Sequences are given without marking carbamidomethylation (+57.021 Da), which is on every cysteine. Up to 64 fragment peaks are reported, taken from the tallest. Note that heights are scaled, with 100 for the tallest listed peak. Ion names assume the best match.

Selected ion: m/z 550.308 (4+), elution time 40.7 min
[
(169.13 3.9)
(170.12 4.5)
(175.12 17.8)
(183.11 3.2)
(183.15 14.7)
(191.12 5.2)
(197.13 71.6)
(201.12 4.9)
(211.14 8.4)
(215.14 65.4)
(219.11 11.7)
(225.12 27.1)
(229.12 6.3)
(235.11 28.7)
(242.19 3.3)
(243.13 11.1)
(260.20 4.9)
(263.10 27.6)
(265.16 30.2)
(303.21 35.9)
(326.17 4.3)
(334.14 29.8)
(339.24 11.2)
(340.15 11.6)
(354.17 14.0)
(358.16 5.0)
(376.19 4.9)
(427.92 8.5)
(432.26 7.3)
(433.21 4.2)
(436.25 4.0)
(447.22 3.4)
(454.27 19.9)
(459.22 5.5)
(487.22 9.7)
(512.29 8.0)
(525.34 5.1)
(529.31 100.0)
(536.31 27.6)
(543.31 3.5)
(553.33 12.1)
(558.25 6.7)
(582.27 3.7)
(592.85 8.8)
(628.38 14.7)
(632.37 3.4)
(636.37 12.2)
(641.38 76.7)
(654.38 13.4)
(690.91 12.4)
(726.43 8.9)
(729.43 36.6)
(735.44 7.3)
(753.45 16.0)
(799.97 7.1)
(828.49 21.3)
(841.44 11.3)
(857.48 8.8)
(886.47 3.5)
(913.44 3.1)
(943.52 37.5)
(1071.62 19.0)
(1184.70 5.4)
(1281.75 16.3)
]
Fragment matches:
m/z 175.12: y1 +R
m/z 303.21: y2 +K
m/z 432.26: y3 +E
m/z 529.31: y4 +P
m/z 265.16: y4^2
m/z 628.38: y5 +V
m/z 729.43: y6 +T
m/z 828.49: y7 +V
m/z 943.52: y8 +D
m/z 1071.62: y9 +K
m/z 536.31: y9^2
m/z 1184.70: y10 +L
m/z 592.85: y10^2
m/z 1281.75: y11 +P
m/z 641.38: y11^2
m/z 427.92: y11^3
m/z 690.91: y12^2 +V
m/z 726.43: y13^2 +A
m/z 799.97: y14^2 +F
m/z 857.48: y15^2 +D
m/z 243.13: b2 +EI
m/z 512.29: y4-17
m/z 632.37: y11-18^2
m/z 225.12: b2-18
m/z 354.17: b3-18
m/z 582.27: b5-18
m/z 215.14: a2
m/z 169.13: internal VP-28
m/z 183.11: internal VT-18
m/z 183.15: internal PL-28
m/z 191.12: internal FA-28
m/z 197.13: internal VP
m/z 201.12: internal VT
m/z 211.14: internal PL
m/z 219.11: internal FA
m/z 229.12: internal LD
m/z 235.11: internal DF-28
m/z 242.19: internal LK
m/z 263.10: internal DF
m/z 326.17: internal VPE
m/z 334.14: internal DFA
m/z 339.24: internal PLK
m/z 340.15: internal ELD-18
m/z 358.16: internal ELD
m/z 376.19: internal LDF
m/z 433.21: internal DFAV
m/z 447.22: internal LDFA
m/z 454.27: internal PLKD
m/z 553.33: internal PLKDV
m/z 654.38: internal PLKDVT
Proposed peptide: EIELDFAVPLKDVTVPEKR, very strong, 99%
Modified residues: none; Elemental formula: C100H164N24O31; Monoisotopic mass: 2197.1994 Da; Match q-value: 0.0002; Measured neutral mass: 2197.203 Da; Order not fixed by the main ion series: E1-I2, E3-L4

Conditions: Taxon: Sus scrofa domesticus. Porcine hearts decellularized and processed to ECM hydrogel; bottom-up proteomics digestion; LC-MS/MS on Q Exactive HF. Recorded for this sample: material: decellularized heart extracellular matrix hydrogel. Enzyme used for proteolysis: trypsin. Data were collected with HCD fragmentation on Q Exactive HF.